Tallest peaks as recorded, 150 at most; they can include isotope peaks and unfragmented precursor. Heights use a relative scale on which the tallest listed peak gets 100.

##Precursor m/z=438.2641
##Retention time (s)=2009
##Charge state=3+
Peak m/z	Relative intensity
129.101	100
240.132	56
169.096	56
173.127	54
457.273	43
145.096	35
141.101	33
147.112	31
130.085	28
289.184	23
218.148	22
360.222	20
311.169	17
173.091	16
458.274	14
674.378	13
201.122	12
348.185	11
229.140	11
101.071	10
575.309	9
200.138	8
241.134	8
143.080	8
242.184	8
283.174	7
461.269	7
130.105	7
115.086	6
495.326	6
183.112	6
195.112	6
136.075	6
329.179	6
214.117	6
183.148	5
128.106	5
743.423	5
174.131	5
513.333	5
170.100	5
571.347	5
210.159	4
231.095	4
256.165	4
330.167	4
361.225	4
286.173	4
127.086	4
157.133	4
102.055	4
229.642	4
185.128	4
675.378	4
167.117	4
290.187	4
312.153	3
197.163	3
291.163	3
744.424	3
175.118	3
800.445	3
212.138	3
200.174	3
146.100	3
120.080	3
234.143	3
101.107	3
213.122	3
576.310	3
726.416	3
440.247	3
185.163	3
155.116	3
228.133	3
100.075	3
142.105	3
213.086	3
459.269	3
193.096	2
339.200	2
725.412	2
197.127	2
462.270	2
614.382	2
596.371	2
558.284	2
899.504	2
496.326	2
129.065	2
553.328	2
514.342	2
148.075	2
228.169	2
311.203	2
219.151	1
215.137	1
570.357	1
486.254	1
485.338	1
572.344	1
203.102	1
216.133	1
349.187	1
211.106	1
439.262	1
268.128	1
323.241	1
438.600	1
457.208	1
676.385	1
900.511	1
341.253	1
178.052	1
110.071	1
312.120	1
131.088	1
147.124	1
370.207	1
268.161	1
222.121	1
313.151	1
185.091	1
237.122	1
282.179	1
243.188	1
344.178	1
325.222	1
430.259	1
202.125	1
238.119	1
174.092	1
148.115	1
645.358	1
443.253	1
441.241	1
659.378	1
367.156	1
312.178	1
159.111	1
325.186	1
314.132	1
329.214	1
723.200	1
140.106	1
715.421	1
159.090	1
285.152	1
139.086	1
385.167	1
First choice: TAIKVTEIPAAAK
Confidence: 0.99
Mass error: -4.4 ppm | Matched intensity: 56% | Bond coverage: 11 of 12 | Protein: Large ribosomal subunit protein bL21 (rplU, Q9L1I0) | Location: 94-106 | Protein's organism: Streptomyces coelicolor | Specificity: one end was not made by the enzyme | Residues whose order the peaks leave open: T1-A2
Peak identities: 147.112 (y1); 218.148 (y2); 289.184 (y3); 145.096 (y3(2+)); 360.222 (y4); 457.273 (y5); 229.140 (y5(2+)); 570.357 (y6); 800.445 (y8); 899.504 (y9); 173.091 (b2); 286.173 (b3); 513.333 (b5); 614.382 (b6); 743.423 (b7); 129.101 (y1-H2O); 130.085 (y1-NH3); 200.138 (y2-H2O); 201.122 (y2-NH3); 440.247 (y5-NH3); 553.328 (y6-NH3); 268.161 (b3-H2O); 495.326 (b5-H2O); 596.371 (b6-H2O); 725.412 (b7-H2O); 485.338 (a5); 214.117 (internal AAA); 240.132 (internal PAA); 282.179 (internal IPA); 311.169 (internal PAAA); 311.203 (internal KVT-H2O); 329.214 (internal KVT); 341.253 (internal IKV); 344.178 (internal TEI); 101.107 (K immonium); 102.055 (E immonium); 130.105 (y1-H2O M+1); 131.088 (y1-NH3 M+1); 148.115 (y1 M+1); 174.092 (b2 M+1); 202.125 (y2-NH3 M+1); 219.151 (y2 M+1); 229.642 (y5(2+) M+1); 241.134 (internal PAA M+1); 290.187 (y3 M+1); 361.225 (y4 M+1); 458.274 (y5 M+1); 496.326 (b5-H2O M+1); 744.424 (b7 M+1); 900.511 (y9 M+1)

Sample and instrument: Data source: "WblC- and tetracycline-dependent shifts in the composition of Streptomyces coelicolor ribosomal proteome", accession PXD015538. The sample was sourced from Streptomyces coelicolor A3(2). Experimental condition: strain: A3(2); material: 70S ribosome fraction; genotype: wblC deletion mutant; treatment: tetracycline; dose: 0.25 µg/ml; time: 2 h. For digestion, trypsin was used. The spectra come from Q Exactive, and fragmentation was by HCD.